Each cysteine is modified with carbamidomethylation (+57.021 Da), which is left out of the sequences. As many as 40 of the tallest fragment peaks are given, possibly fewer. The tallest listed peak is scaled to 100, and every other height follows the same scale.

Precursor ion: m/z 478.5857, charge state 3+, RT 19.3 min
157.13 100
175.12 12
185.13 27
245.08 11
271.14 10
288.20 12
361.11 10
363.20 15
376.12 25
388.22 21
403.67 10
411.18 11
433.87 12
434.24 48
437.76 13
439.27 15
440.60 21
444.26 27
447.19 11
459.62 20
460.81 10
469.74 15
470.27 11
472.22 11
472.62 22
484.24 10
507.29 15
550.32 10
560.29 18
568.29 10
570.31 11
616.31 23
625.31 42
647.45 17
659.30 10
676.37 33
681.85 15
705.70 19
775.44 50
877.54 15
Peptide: ALMDEVVK[GG]ATSR (confidence 99%)
Chemical formula: C59H104N18O21S
Precursor mass error: +0.6 ppm
From protein: Phosphoglycerate kinase 1 (PGK1, P00558)
Protein positions: 354-365
Precursor neutral mass: 1432.735 Da
Order not shown by the fragments: M3-E5, T10-S11
Labelled peaks: 175.12 is y1, 363.20 is y3, 434.24 is y4, 676.37 is y5, 775.44 is y6, 388.22 is y6++, 437.76 is y7++, 625.31 is y10++, 681.85 is y11++, 185.13 is b2, 659.30 is b6, 616.31 is y10-H2O++, 157.13 is a2, 245.08 is internal-DE, 376.12 is internal-MDE

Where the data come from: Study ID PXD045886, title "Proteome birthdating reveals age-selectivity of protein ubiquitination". The sample comes from Homo sapiens. Conditions of this sample: treatment: vehicle (DMSO). Proteolytic enzyme: trypsin. Acquisition: HCD on Orbitrap Fusion Lumos.